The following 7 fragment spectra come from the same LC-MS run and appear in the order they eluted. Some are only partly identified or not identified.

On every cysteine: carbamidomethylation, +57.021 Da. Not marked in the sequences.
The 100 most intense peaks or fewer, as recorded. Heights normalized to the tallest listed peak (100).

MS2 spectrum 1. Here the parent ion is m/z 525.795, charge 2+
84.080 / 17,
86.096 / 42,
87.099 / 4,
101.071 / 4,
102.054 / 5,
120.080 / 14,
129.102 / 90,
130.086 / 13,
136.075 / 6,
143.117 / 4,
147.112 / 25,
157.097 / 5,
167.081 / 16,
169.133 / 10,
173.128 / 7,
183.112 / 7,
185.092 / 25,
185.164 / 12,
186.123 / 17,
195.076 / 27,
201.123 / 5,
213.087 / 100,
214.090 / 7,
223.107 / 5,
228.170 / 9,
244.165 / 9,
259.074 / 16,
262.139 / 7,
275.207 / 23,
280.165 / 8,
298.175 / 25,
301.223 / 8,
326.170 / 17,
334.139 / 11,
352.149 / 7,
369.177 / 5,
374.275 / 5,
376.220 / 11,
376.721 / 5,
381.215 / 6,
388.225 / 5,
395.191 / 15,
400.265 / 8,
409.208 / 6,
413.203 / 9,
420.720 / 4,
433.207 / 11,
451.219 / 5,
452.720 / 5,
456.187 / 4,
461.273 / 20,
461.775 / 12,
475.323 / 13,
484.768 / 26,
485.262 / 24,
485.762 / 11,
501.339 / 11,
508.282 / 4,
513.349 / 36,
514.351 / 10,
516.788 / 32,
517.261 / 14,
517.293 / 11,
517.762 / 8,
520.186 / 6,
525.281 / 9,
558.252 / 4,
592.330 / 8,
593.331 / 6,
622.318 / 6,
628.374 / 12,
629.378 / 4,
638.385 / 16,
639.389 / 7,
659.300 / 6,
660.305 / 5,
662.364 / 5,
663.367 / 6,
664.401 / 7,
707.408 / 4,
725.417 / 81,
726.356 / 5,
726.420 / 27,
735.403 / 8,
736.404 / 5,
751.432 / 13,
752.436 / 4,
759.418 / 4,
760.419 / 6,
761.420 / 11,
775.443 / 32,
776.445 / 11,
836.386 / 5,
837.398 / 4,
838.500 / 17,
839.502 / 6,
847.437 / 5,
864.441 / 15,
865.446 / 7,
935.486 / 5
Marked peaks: no assignments
Rank 1: no peptide assigned
Neutral mass: 1049.575 Da

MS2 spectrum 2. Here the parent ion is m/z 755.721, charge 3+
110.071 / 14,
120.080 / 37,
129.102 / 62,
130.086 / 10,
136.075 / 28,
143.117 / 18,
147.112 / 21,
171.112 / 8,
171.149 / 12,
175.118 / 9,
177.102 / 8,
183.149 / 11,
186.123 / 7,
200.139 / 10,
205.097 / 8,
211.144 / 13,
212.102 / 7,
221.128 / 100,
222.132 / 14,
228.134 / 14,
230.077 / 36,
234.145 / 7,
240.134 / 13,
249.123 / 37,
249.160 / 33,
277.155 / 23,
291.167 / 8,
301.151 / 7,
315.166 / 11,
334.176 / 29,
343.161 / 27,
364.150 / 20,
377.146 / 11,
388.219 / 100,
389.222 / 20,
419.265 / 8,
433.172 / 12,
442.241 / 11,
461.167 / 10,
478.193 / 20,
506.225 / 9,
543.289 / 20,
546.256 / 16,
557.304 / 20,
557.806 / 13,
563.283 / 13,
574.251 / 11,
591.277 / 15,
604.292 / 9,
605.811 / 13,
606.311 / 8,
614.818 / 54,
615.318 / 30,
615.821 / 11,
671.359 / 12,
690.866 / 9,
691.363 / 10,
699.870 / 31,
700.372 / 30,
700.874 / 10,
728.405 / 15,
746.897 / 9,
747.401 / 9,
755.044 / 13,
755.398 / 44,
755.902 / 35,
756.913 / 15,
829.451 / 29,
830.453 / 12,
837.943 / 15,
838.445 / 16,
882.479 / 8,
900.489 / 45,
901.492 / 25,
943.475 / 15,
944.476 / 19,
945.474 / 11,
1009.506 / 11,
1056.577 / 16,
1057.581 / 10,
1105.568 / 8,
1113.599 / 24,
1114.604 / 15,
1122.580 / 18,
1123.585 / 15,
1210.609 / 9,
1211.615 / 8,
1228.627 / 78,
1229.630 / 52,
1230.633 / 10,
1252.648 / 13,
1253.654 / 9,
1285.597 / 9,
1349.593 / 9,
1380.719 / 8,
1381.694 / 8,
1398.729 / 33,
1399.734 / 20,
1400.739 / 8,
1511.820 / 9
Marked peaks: no assignments
Rank 1: not identified
Neutral mass: 2264.141 Da

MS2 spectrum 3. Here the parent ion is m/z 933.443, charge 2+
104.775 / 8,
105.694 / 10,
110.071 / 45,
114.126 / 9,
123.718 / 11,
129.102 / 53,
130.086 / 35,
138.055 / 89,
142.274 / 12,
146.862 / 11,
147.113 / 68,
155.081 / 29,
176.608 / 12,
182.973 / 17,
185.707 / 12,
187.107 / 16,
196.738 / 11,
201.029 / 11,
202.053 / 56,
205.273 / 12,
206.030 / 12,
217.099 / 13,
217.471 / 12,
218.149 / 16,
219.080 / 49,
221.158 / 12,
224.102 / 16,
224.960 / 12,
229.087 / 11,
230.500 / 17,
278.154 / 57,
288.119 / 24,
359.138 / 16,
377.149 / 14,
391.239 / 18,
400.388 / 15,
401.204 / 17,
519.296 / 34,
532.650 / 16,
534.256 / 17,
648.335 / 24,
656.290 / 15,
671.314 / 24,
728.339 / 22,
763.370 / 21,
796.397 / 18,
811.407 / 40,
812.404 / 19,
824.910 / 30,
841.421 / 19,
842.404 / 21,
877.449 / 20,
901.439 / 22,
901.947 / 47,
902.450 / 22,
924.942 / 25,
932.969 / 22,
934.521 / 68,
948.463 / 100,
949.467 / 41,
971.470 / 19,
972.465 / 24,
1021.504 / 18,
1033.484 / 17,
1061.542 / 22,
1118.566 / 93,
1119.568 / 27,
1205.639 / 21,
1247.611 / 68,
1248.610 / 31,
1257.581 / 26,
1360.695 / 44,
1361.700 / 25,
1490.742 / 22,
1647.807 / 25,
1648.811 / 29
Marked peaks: no assignments
Rank 1: no confident match
Neutral mass: 1864.871 Da

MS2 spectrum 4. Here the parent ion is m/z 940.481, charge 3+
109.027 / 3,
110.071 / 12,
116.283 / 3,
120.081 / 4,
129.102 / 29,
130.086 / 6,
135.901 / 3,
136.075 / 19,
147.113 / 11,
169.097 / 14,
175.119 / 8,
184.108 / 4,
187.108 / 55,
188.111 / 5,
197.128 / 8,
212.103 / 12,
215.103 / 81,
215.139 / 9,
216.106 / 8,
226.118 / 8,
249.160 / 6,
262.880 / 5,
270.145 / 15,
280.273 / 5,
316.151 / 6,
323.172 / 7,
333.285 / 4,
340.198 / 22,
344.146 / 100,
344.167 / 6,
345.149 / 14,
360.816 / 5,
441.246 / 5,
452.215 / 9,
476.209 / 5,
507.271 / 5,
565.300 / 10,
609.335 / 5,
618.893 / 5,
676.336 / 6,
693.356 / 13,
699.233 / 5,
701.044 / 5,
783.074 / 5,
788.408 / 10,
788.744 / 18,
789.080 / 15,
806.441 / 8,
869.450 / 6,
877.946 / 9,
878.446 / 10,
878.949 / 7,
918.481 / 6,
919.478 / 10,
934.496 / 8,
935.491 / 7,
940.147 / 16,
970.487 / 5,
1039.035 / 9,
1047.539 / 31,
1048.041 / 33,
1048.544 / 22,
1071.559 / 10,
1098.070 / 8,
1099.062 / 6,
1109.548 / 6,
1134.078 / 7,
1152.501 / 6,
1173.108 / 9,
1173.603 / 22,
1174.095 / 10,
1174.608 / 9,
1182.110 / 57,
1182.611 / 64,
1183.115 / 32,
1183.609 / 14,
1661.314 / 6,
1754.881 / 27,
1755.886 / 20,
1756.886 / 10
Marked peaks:
| m/z | ion |
|---|---|
| 147.113 | y1 +K |
| 452.215 | y3 +SW[+31.9898] |
| 565.300 | y4 +L |
| 693.356 | y5 +Q |
| 806.441 | y6 +I |
| 934.496 | y7 +Q |
| 1071.559 | y8 +H |
| 1754.881 | y16 |
| 877.946 | y16(2+) |
| 1047.539 | y19(2+) +PNK |
| 1098.070 | y20(2+) +T |
| 1182.110 | y22(2+) +PA |
| 215.103 | b2 +DV |
| 344.146 | b3 +E |
| 129.102 | y1-H2O |
| 130.086 | y1-NH3 |
| 676.336 | y5-NH3 |
| 1039.035 | y19-NH3(2+) |
| 1173.108 | y22-H2O(2+) |
| 1173.603 | y22-NH3(2+) |
| 187.108 | a2 |
| 316.151 | a3 |
| 169.097 | PA internal |
| 184.108 | PN-CO internal |
| 212.103 | PN internal |
| 270.145 | PAT internal |
| 340.198 | PNK internal |
| 441.246 | TPNK internal |
| 507.271 | HQIQ internal |
| 609.335 | PATPNK internal |
| 110.071 | imm. H |
| 188.111 | a2 isotope |
| 216.106 | b2 isotope |
| 345.149 | b3 isotope |
| 878.446 | y16(2+) isotope |
| 878.949 | y16(2+) 2nd isotope |
| 935.491 | y7 isotope |
| 1048.041 | y19(2+) isotope |
| 1048.544 | y19(2+) 2nd isotope |
| 1182.611 | y22(2+) isotope |
| 1183.115 | y22(2+) 2nd isotope |
| 1183.609 | y22(2+) 3rd isotope |
| 1755.886 | y16 isotope |
| 1756.886 | y16 2nd isotope |
Rank 1: DVEIPATPNKPNGGSTGLHQIQLSW[+31.9898]K [0.90]
Calculated mass: 2818.4250 Da
Neutral mass: 2818.421 Da

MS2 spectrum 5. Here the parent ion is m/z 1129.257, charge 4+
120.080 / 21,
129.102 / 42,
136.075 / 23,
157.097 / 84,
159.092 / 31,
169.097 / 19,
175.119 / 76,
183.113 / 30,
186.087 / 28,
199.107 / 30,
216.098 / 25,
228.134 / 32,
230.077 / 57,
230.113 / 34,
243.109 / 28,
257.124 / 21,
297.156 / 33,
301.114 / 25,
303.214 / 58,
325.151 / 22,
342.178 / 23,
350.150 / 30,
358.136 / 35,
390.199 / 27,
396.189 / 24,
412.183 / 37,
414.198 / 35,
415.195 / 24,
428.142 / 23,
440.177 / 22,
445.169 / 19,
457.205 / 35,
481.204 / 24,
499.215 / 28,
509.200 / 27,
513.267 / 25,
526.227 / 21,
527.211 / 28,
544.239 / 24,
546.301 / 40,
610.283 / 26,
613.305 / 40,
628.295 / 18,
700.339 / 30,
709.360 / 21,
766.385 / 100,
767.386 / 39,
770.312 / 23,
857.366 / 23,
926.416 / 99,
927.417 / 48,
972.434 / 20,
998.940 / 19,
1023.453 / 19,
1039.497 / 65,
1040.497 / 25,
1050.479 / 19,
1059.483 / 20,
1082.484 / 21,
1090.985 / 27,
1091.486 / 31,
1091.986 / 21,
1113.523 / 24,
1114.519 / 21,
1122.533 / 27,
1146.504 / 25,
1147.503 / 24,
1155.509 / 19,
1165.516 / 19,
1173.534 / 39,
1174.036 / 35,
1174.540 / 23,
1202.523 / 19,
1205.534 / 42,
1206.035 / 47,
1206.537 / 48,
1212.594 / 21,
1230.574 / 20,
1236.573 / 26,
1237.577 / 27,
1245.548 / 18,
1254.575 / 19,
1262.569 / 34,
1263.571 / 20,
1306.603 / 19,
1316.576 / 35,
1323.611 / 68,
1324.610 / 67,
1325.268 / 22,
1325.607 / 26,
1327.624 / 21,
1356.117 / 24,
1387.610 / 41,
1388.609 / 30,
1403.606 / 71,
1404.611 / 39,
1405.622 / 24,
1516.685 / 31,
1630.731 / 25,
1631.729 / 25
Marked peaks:
| m/z | ion |
|---|---|
| 175.119 | y1 +R |
| 303.214 | y2 +K |
| 546.301 | y4 +NE |
| 709.360 | y5 +Y |
| 766.385 | y6 +G |
| 926.416 | y7 +C |
| 1039.497 | y8 +L |
| 1202.523 | y9 +M[+31.9898] |
| 1316.576 | y10 +N |
| 1403.606 | y11 +S |
| 1516.685 | y12 +L |
| 1630.731 | y13 +N |
| 1090.985 | y18(2+) |
| 1205.534 | y20(2+) +TQ |
| 157.097 | b2 +VG |
| 228.134 | b3 +A |
| 342.178 | b4 +N |
| 457.205 | b5 +D |
| 544.239 | b6 +S |
| 1146.504 | y19-NH3(2+) |
| 1173.534 | y20-CH4SO(2+) |
| 325.151 | b4-NH3 |
| 440.177 | b5-NH3 |
| 526.227 | b6-H2O |
| 527.211 | b6-NH3 |
| 129.102 | a2 |
| 186.087 | AN internal |
| 199.107 | PT internal |
| 216.098 | SQ internal |
| 230.077 | ND internal |
| 230.113 | TQ internal |
| 243.109 | GAN internal |
| 257.124 | GQA internal |
| 301.114 | AND internal |
| 350.150 | YW internal |
| 358.136 | GAND internal |
| 414.198 | PTSQ internal |
| 415.195 | TQGQ internal |
| 513.267 | PTSQV internal |
| 628.295 | PTSQVD internal |
| 120.080 | imm. F |
| 136.075 | imm. Y |
| 159.092 | imm. W |
| 767.386 | y6 isotope |
| 927.417 | y7 isotope |
| 1040.497 | y8 isotope |
| 1091.486 | y18(2+) isotope |
| 1091.986 | y18(2+) 2nd isotope |
| 1174.036 | y20-CH4SO(2+) isotope |
| 1174.540 | y20-CH4SO(2+) 2nd isotope |
| 1206.035 | y20(2+) isotope |
| 1206.537 | y20(2+) 2nd isotope |
| 1404.611 | y11 isotope |
| 1405.622 | y11 2nd isotope |
| 1631.729 | y13 isotope |
Rank 1: VGANDSPTSQVDNDNKYWITQGQAM[+15.9949]FNLSNM[+31.9898]LCGYNEKR [0.90]
Calculated mass: 4513.0009 Da
Neutral mass: 4512.999 Da

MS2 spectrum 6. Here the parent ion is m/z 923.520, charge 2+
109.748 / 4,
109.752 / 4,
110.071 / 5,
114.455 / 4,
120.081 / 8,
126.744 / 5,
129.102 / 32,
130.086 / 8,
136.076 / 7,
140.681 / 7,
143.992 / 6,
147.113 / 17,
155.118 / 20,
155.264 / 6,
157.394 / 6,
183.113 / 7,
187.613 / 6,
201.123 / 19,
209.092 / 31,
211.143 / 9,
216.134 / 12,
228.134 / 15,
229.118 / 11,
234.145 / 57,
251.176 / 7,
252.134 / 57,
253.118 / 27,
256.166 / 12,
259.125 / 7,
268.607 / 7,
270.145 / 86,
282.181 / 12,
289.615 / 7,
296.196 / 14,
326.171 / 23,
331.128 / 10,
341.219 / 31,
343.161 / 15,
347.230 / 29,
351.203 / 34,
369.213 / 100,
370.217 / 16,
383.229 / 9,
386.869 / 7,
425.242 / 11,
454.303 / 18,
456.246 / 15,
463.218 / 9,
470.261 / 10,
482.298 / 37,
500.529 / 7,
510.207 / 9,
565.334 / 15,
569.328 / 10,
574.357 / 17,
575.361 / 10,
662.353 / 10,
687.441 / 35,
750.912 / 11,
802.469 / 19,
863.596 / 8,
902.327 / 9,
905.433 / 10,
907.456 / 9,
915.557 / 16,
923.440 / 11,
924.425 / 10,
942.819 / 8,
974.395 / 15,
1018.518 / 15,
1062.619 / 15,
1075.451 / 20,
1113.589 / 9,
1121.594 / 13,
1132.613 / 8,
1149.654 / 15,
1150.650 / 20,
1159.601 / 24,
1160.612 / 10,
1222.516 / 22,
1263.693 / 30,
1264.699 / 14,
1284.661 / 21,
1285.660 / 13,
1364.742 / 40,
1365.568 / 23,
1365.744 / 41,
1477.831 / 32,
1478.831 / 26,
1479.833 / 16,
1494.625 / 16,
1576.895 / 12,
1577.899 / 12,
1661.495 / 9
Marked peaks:
| m/z | ion |
|---|---|
| 147.113 | y1 +K |
| 234.145 | y2 +S |
| 347.230 | y3 +I |
| 574.357 | y5 +NL |
| 687.441 | y6 +L |
| 802.469 | y7 +D |
| 915.557 | y8 +L |
| 1062.619 | y9 +F |
| 1149.654 | y10 +S |
| 1263.693 | y11 +N |
| 1364.742 | y12 +T |
| 1477.831 | y13 +L |
| 1576.895 | y14 +V |
| 270.145 | b2 +[+26.0157]-DK |
| 369.213 | b3 +V |
| 482.298 | b4 +L |
| 1159.601 | b10 |
| 129.102 | y1-H2O |
| 130.086 | y1-NH3 |
| 216.134 | y2-H2O |
| 252.134 | b2-H2O |
| 253.118 | b2-NH3 |
| 351.203 | b3-H2O |
| 565.334 | b5-H2O |
| 341.219 | a3 |
| 454.303 | a4 |
| 183.113 | IS-H2O internal |
| 201.123 | IS internal |
| 228.134 | LN internal |
| 229.118 | LD internal |
| 343.161 | DLN internal |
| 456.246 | LDLN internal |
| 463.218 | SFLD internal |
| 120.081 | imm. F |
| 370.217 | b3 isotope |
| 575.361 | y5 isotope |
| 1150.650 | y10 isotope |
| 1160.612 | b10 isotope |
| 1264.699 | y11 isotope |
| 1365.744 | y12 isotope |
| 1478.831 | y13 isotope |
| 1479.833 | y13 2nd isotope |
| 1577.899 | y14 isotope |
Rank 1: [+26.0157]-DKVLTNSFLDLNLISK [0.90]
Calculated mass: 1845.0248 Da
Neutral mass: 1845.025 Da

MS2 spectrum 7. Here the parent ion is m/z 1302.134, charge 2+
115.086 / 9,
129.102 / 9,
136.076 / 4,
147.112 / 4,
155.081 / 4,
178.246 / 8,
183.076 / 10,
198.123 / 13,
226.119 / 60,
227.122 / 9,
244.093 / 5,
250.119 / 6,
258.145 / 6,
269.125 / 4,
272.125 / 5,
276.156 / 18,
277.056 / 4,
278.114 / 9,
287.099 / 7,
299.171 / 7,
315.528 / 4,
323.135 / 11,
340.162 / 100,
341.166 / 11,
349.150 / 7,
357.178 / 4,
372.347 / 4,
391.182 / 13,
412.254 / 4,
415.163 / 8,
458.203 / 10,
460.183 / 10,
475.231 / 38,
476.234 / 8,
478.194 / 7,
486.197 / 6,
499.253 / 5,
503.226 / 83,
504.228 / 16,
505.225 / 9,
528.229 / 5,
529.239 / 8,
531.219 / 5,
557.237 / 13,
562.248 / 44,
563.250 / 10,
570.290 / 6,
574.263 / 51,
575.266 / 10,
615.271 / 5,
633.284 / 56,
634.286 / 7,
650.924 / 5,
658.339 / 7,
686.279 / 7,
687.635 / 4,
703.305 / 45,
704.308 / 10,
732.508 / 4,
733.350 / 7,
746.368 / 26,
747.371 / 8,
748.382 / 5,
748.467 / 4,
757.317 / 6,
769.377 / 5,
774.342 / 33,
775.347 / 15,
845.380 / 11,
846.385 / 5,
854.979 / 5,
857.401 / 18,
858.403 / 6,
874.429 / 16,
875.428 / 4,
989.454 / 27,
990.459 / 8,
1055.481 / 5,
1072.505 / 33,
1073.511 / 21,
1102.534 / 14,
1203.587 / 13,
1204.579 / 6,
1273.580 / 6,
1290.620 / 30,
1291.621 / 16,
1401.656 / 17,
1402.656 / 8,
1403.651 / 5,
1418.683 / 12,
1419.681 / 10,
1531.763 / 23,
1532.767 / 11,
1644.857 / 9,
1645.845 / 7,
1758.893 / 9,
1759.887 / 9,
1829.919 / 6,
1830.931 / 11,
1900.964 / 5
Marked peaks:
| m/z | ion |
|---|---|
| 147.112 | y1 +K |
| 276.156 | y2 +E |
| 391.182 | y3 +D |
| 505.225 | y4 +N |
| 562.248 | y5 +G |
| 633.284 | y6 +A |
| 746.368 | y7 +L |
| 874.429 | y8 +Q |
| 989.454 | y9 +D |
| 1102.534 | y10 +L |
| 1203.587 | y11 +T |
| 1290.620 | y12 +S |
| 1418.683 | y13 +Q |
| 1531.763 | y14 +L |
| 1644.857 | y15 +L |
| 1758.893 | y16 +N |
| 1829.919 | y17 +A |
| 1900.964 | y18 +A |
| 226.119 | b2 +[+26.0157]-AQ |
| 340.162 | b3 +N |
| 503.226 | b4 +Y |
| 574.263 | b5 +A |
| 703.305 | b6 +E |
| 774.342 | b7 +A |
| 845.380 | b8 +A |
| 1072.505 | b10 +NL |
| 129.102 | y1-H2O |
| 258.145 | y2-H2O |
| 615.271 | y6-H2O |
| 857.401 | y8-NH3 |
| 1401.656 | y13-NH3 |
| 323.135 | b3-NH3 |
| 486.197 | b4-NH3 |
| 557.237 | b5-NH3 |
| 686.279 | b6-NH3 |
| 757.317 | b7-NH3 |
| 1055.481 | b10-NH3 |
| 198.123 | a2 |
| 475.231 | a4 |
| 244.093 | DQ internal |
| 250.119 | NY-CO internal |
| 272.125 | AEA internal |
| 278.114 | NY internal |
| 287.099 | GND internal |
| 299.171 | ANL internal |
| 349.150 | NYA internal |
| 357.178 | LDQ internal |
| 412.254 | ANLL internal |
| 478.194 | NYAE internal |
| 136.076 | imm. Y |
| 227.122 | b2 isotope |
| 341.166 | b3 isotope |
| 476.234 | a4 isotope |
| 504.228 | b4 isotope |
| 563.250 | y5 isotope |
| 575.266 | b5 isotope |
| 634.286 | y6 isotope |
| 704.308 | b6 isotope |
| 747.371 | y7 isotope |
| 775.347 | b7 isotope |
| 846.385 | b8 isotope |
| 858.403 | y8-NH3 isotope |
| 875.428 | y8 isotope |
| 990.459 | y9 isotope |
| 1073.511 | b10 isotope |
| 1291.621 | y12 isotope |
| 1402.656 | y13-NH3 isotope |
| 1403.651 | y13-NH3 2nd isotope |
| 1419.681 | y13 isotope |
| 1532.767 | y14 isotope |
| 1759.887 | y16 isotope |
| 1830.931 | y17 isotope |
Rank 1: [+26.0157]-AQNYAEAANLLQSTLDQLAGNDEK [0.90]
Calculated mass: 2602.2511 Da
Neutral mass: 2602.253 Da

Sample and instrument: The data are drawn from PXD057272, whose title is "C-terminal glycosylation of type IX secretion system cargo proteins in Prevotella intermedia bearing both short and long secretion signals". The sample is from Prevotella intermedia ATCC 25611 = DSM 20706. The sample: strain: ATCC 25611; medium: brain-heart infusion and tryptic soy broth with hemin, vitamin K and cysteine; time: 24 h growth. Proteins were cut into peptides with trypsin. Instrument used: Orbitrap Fusion Lumos.